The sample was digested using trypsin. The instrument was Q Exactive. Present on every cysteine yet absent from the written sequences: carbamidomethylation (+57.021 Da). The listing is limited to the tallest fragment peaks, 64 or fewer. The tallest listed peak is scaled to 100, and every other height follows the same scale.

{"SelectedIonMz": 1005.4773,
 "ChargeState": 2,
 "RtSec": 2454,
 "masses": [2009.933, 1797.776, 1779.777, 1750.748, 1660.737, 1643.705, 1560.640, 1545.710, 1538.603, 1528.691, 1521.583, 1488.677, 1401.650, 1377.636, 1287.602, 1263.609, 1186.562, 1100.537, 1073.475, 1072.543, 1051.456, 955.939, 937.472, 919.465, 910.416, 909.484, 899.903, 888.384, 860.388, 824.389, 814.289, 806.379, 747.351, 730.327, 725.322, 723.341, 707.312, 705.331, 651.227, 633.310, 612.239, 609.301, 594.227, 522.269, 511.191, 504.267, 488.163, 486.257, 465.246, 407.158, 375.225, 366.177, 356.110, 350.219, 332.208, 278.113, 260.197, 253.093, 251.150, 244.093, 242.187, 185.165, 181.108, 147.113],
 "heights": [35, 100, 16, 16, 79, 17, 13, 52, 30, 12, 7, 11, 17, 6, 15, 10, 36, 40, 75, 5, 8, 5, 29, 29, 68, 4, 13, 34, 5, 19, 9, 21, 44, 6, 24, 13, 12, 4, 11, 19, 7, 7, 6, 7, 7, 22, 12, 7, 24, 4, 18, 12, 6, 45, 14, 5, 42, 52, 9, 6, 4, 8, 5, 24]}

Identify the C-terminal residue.
K, that is, lysine.

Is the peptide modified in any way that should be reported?
No reportable modification.

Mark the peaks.
147.113 -> y1 +K, 260.197 -> y2 +L, 375.225 -> y3 +D, 504.267 -> y4 +E, 633.310 -> y5 +E, 747.351 -> y6 +N, 910.416 -> y7 +Y, 1073.475 -> y8 +Y, 1186.562 -> y9 +L, 1287.602 -> y10 +T, 1401.650 -> y11 +N, 1488.677 -> y12 +S, 1545.710 -> y13 +G, 1660.737 -> y14 +D, 1797.776 -> y15 +H, 955.939 -> y16(2+) +L, 350.219 -> b3 +VLH, 465.246 -> b4 +D, 522.269 -> b5 +G, 609.301 -> b6 +S, 723.341 -> b7 +N, 824.389 -> b8 +T, 937.472 -> b9 +L, 1100.537 -> b10 +Y, 1263.609 -> b11 +Y, 1377.636 -> b12 +N, 1750.748 -> b15 +EED, 242.187 -> y2-H2O, 486.257 -> y4-H2O, 730.327 -> y6-NH3, 1528.691 -> y13-NH3, 1643.705 -> y14-NH3, 1779.777 -> y15-H2O, 332.208 -> b3-H2O, 705.331 -> b7-H2O, 806.379 -> b8-H2O, 919.465 -> b9-H2O, 185.165 -> a2, 909.484 -> a9, 1072.543 -> a10, 2009.933 -> precursor, 244.093 -> NE internal, 251.150 -> LH internal, 253.093 -> HD internal, 278.113 -> YN internal, 366.177 -> LHD internal, 407.158 -> YNE internal, 488.163 -> NEED internal

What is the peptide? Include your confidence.
* VLHDGSNTLYYNEEDLK (near certain)

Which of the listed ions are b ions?
b3, b4, b5, b6, b7, b8, b9, b10, b11, b12 and b15.